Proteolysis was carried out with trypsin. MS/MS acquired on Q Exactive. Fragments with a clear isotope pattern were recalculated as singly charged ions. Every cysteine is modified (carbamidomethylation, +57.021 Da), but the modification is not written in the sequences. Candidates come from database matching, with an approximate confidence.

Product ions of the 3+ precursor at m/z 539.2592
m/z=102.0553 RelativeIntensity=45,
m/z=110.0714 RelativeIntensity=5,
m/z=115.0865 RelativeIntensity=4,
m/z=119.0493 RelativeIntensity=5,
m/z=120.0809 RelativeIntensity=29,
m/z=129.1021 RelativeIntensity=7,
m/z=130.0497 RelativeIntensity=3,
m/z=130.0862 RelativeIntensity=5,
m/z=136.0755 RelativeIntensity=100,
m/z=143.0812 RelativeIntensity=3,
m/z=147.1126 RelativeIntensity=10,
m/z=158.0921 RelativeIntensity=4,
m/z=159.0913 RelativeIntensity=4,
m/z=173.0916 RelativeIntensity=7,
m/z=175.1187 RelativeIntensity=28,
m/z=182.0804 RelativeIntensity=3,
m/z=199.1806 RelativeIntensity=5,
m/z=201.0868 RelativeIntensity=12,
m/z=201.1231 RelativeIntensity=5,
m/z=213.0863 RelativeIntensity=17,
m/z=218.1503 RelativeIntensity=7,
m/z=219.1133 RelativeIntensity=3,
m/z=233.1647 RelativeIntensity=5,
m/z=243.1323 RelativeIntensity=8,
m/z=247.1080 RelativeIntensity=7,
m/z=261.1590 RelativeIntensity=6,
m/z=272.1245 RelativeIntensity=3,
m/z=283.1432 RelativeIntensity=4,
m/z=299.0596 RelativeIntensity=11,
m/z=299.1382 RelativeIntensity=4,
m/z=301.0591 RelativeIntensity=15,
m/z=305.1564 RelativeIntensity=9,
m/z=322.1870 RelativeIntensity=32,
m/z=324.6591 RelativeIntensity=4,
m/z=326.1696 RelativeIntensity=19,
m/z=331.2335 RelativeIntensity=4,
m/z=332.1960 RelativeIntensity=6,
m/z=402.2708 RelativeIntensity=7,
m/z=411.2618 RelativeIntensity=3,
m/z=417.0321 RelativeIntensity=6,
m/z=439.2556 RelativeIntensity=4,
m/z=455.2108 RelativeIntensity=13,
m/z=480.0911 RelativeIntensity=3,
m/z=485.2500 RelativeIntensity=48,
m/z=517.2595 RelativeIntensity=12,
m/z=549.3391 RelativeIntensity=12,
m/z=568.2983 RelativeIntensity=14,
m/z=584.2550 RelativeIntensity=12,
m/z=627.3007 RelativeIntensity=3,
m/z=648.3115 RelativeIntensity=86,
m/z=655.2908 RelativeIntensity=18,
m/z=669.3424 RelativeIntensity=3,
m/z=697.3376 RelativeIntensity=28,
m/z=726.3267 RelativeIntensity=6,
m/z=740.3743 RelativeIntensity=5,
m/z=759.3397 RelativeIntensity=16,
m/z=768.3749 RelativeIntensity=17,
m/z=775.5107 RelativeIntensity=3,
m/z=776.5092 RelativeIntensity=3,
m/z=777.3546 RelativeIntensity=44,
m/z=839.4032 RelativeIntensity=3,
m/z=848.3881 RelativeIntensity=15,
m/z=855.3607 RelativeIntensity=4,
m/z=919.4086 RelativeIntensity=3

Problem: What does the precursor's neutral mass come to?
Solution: Result 1614.756 Da; calc: (m/z − 1.00728) × 3.

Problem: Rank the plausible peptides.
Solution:
#1 IPDLEEAAEYYFR: almost certain

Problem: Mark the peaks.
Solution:
imm E	102.06
int(AA-CO)	115.09
imm F	120.08
imm Y	136.08
int(AA)	143.08
y1-NH3	158.09
int(EA-CO)	173.09
y1	175.12
int(EA)	201.09
int(PD)	213.09
y3^2+	243.13
int(EAA)	272.12
y2-NH3	305.16
y2	322.19
y4^2+	324.66
b3	326.17
a4	411.26
b4	439.26
int(PDLE)	455.21
y3	485.25
b5	568.30
int(PDLEE)	584.26
y4	648.31
int(PDLEEA)	655.29
a6	669.34
b6	697.34
y5-H2O	759.34
b7	768.37
y5	777.35
b8	839.40
y6	848.39

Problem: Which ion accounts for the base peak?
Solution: The peak at m/z 136.0755 belongs to imm Y, i.e. the immonium ion of tyrosine.

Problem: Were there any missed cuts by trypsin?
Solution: No missed sites.